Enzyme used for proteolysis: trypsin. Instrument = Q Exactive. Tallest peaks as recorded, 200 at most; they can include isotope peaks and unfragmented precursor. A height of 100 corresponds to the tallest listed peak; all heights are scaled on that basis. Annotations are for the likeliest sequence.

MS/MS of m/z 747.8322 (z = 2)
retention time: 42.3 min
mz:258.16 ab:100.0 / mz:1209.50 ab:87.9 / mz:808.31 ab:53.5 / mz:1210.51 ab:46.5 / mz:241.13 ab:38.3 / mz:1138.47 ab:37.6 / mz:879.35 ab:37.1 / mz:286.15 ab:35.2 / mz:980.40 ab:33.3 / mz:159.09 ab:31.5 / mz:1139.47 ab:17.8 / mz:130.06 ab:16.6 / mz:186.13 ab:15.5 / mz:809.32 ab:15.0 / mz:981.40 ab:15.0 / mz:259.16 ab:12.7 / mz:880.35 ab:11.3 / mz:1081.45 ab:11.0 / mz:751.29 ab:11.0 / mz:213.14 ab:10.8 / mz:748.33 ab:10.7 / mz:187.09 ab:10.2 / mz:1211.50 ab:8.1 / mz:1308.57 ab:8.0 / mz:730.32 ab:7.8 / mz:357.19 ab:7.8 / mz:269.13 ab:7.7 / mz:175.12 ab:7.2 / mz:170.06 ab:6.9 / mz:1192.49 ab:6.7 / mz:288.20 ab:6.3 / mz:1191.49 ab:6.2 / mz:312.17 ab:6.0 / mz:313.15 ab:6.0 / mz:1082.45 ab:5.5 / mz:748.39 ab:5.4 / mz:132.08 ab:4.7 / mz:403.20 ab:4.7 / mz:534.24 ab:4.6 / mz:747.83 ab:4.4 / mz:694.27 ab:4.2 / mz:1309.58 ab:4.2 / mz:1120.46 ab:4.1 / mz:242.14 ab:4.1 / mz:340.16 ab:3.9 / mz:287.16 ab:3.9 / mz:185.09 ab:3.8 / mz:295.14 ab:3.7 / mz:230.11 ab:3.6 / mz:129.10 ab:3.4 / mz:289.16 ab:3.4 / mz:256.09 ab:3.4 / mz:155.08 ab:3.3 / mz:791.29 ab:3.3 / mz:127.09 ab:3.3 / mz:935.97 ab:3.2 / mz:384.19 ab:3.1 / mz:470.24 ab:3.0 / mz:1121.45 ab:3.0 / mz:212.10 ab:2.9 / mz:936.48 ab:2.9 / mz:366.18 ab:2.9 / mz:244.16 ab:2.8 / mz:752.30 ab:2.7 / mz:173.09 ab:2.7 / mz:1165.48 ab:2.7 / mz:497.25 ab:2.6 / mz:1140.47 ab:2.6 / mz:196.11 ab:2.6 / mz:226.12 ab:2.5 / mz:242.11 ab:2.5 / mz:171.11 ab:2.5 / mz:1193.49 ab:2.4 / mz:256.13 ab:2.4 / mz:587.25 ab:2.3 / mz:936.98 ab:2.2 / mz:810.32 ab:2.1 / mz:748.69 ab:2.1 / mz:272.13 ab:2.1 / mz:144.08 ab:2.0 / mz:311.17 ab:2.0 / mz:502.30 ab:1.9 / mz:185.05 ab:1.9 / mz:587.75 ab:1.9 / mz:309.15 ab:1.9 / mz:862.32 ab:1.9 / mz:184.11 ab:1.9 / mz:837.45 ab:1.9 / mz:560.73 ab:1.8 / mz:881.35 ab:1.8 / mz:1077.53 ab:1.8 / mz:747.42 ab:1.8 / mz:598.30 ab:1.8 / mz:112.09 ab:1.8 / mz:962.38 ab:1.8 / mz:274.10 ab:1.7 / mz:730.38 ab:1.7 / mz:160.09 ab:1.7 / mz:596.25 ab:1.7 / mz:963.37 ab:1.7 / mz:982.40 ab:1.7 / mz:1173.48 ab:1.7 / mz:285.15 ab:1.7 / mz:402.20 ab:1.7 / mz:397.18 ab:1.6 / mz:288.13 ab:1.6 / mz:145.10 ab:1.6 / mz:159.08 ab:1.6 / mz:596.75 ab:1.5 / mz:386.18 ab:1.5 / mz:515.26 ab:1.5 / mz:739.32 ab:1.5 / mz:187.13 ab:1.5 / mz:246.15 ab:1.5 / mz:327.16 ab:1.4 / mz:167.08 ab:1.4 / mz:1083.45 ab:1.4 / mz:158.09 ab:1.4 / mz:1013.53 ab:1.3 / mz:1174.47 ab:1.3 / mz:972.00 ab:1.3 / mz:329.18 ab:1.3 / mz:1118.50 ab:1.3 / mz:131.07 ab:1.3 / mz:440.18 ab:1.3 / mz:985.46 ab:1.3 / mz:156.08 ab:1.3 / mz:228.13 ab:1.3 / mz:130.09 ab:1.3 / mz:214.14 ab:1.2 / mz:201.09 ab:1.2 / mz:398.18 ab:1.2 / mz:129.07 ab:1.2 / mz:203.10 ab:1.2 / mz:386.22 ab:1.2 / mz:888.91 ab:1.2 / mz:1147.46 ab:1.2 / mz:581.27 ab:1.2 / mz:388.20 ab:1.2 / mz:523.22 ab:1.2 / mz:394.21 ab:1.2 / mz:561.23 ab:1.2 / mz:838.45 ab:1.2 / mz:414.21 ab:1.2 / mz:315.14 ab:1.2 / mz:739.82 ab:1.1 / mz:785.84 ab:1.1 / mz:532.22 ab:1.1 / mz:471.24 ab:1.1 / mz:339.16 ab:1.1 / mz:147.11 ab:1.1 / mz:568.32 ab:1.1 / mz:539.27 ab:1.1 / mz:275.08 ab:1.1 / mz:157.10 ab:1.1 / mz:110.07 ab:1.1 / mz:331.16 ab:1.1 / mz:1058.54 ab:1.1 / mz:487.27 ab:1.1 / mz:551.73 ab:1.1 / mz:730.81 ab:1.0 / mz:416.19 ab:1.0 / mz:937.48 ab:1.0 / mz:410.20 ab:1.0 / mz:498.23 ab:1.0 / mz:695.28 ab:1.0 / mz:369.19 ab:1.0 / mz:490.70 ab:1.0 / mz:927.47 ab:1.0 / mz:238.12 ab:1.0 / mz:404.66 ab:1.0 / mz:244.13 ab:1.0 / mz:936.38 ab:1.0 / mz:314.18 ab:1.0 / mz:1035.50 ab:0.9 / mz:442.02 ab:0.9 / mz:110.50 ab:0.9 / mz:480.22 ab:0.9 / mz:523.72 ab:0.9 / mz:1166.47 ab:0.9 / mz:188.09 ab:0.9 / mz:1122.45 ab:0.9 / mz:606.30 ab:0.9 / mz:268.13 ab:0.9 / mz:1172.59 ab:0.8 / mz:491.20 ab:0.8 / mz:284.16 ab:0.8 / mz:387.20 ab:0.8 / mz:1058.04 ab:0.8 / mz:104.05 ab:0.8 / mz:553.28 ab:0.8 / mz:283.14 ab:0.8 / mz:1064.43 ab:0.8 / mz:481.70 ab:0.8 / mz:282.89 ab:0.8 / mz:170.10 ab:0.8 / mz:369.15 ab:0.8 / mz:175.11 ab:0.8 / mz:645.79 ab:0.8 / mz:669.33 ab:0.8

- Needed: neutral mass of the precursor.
  From (m/z − 1.00728) × 2 we get 1493.650 Da.

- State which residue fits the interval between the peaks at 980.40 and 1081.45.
  The residue matching the gap of 101.05 is threonine (T), residue mass 101.05.

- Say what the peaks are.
  104.05 imm. M; 112.09 imm. R-NH3; 129.07 AG internal; 145.10 TA-CO internal; 155.08 TA-H2O internal; 158.09 y1-NH3+; 159.08 GT internal; 159.09 imm. W; 160.09 imm. W M+1; 171.11 VA internal; 173.09 TA internal; 175.11 TT-CO internal; 175.12 y1+; 185.09 TT-H2O internal; 203.10 TT internal; 212.10 AGT-H2O internal; 228.13 VAG internal; 230.11 AGT internal; 258.16 a2+; 259.16 a2+ M+1; 272.13 y2-NH3+; 275.08 GGC[Carbamidomethyl] internal; 286.15 b2+; 287.16 b2+ M+1; 289.16 y2+; 329.18 VAGT internal; 331.16 AGTT internal; 357.19 b3+; 386.18 y3-NH3+; 386.22 a4+; 403.20 y3+; 404.66 y7++; 414.21 b4+; 440.18 y8++; 481.70 y9-H2O++; 487.27 a5+; 490.70 y9++; 491.20 y9++ M+1; 497.25 b5-H2O+; 515.26 b5+; 532.22 y10-H2O++; 534.24 y4+; 560.73 y11-H2O++; 561.23 y11-H2O++ M+1; 596.25 y12-H2O++; 596.75 y12-H2O++ M+1; 598.30 b6-H2O+; 645.79 y13-H2O++; 669.33 b7-H2O+; 694.27 y5+; 695.28 y5+ M+1; 739.32 prec-NH3++; 739.82 prec-NH3++ M+1; 751.29 y6+; 752.30 y6+ M+1; 791.29 y7-NH3+; 808.31 y7+; 809.32 y7+ M+1; 810.32 y7+ M+2; 862.32 y8-NH3+; 879.35 y8+; 880.35 y8+ M+1; 881.35 y8+ M+2; 980.40 y9+; 981.40 y9+ M+1; 982.40 y9+ M+2; 1064.43 y10-NH3+; 1081.45 y10+; 1082.45 y10+ M+1; 1083.45 y10+ M+2; 1120.46 y11-H2O+; 1138.47 y11+; 1139.47 y11+ M+1; 1140.47 y11+ M+2; 1191.49 y12-H2O+; 1192.49 y12-NH3+; 1193.49 y12-NH3+ M+1; 1209.50 y12+; 1210.51 y12+ M+1; 1211.50 y12+ M+2; 1308.57 y13+; 1309.58 y13+ M+1

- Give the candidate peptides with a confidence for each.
  WVAGTTAGGC[Carbamidomethyl]MNNR
Est. probability: 0.99

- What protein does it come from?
  Zgc:136872 (LOC115565930, A0A671WMB8), residues 401 to 414; the same sequence is also encoded elsewhere (other genes: 1).

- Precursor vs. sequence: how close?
  Referenced to the computed m/z of 747.8325, the error is -0.3 ppm.